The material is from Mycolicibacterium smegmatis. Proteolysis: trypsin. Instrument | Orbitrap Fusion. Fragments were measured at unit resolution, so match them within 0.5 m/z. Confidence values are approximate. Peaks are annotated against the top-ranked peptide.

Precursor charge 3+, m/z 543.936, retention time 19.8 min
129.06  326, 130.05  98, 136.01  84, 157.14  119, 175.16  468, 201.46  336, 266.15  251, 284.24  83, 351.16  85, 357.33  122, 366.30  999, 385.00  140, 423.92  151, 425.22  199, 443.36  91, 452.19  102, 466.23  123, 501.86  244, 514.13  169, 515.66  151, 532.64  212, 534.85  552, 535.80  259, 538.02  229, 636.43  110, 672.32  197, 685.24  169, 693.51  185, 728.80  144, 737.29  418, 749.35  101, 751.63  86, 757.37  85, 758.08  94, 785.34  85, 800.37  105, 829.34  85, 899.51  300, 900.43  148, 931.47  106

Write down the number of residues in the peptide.
The peptide has 14 residues.

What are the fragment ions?
366.30 (y6 2+), 175.16 (y1), 899.51 (b8), 501.86 (y9 2+), 538.02 (parent-H2O 3+), 685.24 (b6), 423.92 (y7 2+), 900.43 (b8 iso1), 728.80 (b13 2+), 357.33 (b3), 157.14 (y1-H2O)

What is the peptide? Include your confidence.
{"VQERDGVDAEEARR": "confident"}

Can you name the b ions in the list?
b3, b6, b8 and b13.

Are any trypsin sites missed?
The peptide has 2, after R4 and R13.

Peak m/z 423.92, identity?
The peak at m/z 423.92 is y7 2+: the last 7 residues (DAEEARR), charge 2+.